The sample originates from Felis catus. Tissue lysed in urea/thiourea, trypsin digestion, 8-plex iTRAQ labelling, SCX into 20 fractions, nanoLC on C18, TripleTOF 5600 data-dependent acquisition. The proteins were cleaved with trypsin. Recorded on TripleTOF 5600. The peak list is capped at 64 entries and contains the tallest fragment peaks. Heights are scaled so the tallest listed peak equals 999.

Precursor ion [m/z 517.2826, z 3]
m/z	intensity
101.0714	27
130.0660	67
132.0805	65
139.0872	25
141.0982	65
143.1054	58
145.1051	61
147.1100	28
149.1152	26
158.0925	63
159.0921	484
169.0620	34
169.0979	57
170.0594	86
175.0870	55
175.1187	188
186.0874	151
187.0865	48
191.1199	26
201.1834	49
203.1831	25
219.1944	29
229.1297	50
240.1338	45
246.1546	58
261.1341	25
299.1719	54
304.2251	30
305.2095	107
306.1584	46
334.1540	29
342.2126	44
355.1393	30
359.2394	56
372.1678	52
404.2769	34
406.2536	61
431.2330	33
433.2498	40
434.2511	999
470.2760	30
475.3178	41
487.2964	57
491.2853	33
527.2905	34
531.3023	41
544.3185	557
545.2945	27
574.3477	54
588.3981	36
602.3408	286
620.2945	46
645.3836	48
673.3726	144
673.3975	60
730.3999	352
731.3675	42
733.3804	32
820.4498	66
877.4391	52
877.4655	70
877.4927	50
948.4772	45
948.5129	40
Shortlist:
1. [+304.2054]-EPAAFWGQLAR | secure, 99%
Modified residues: an iTRAQ 8-plex tag on the N-terminus
Formula: C65[13C]7H108N19[15N]O18
Explained intensity: 76%
Bonds covered: 10 of 10
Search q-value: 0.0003
Protein: Acetyl-coenzyme A synthetase (ACSS1, A0ABI7VY41)
Order taken from the database: none
Fragment annotation:
imm. Q	101.0714
y1-NH3	158.0925
imm. W	159.0921
internal PA	169.0979
y1	175.1187
internal GQ	186.0874
y2-NH3	229.1297
internal PAA	240.1338
y2	246.1546
internal GQL	299.1719
tag ion	305.2095
internal FW-CO	306.1584
internal FW	334.1540
y3-NH3	342.2126
y3	359.2394
internal WGQ	372.1678
a1	406.2536
b1	434.2511
y4-NH3	470.2760
y4	487.2964
y5-NH3	527.2905
b2	531.3023
y5	544.3185
a3	574.3477
b3	602.3408
a4	645.3836
b4	673.3726
y6	730.3999
b5	820.4498
y7	877.4655
y8	948.5129